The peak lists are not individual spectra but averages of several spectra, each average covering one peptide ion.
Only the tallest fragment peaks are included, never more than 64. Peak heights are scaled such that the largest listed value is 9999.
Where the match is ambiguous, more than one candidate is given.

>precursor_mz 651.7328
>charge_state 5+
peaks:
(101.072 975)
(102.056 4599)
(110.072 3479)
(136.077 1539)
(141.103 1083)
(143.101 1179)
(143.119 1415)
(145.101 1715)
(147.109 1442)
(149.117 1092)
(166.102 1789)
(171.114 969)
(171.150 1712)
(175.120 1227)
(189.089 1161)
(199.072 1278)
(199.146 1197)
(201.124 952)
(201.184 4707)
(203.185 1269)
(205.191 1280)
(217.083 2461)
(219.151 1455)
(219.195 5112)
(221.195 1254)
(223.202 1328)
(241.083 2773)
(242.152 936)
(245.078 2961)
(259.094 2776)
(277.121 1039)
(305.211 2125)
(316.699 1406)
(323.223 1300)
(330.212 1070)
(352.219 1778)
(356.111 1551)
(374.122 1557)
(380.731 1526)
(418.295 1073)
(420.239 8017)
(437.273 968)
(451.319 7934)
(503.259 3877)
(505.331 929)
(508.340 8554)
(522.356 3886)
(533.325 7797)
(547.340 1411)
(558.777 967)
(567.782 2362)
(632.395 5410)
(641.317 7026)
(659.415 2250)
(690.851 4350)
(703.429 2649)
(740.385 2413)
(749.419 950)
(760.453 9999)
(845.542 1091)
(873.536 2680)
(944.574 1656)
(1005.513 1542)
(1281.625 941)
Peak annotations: 451.319 = y1+ +K(itraq8), 522.356 = y2+ +A, 659.415 = y3+ +H, 330.212 = y3++, 1005.513 = y6+ +GC(cam)E, 503.259 = y6++, 567.782 = y7++ +E, 1281.625 = y8+ +F, 641.317 = y8++, 690.851 = y9++ +V, 740.385 = y10++ +V, 420.239 = b1+ +(itraq8)-D, 533.325 = b2+ +I, 632.395 = b3+ +V, 703.429 = b4+ +A, 760.453 = b5+ +G, 873.536 = b6+ +I, 944.574 = b7+ +A, 558.777 = y7-H2O++, 505.331 = a2+, 845.542 = a6+, 143.119 = int VA-CO, 171.114 = int VA, 171.150 = int VV-CO, 189.089 = int SE-CO, 199.072 = int SE-H2O, 199.146 = int VV, 217.083 = int SE, 241.083 = int EE-H2O, 242.152 = int AGI, 245.078 = int ED, 259.094 = int EE, 277.121 = int FE, 356.111 = int EED-H2O, 374.122 = int EED, 102.056 = imm. E, 110.072 = imm. H, 305.211 = cleaved tag
Peptide: (itraq8)-DIVAGIASEEEDEIVVFEGC(cam)EHAK(itraq8), very strong
Chemical formula: C127[13C]14H224N34[15N]2O49S; Organism: Escherichia coli; Stretches of unproven order: S8-I14, G19-E21

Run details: Sample source (organism): Escherichia coli. Acquired with HCD fragmentation.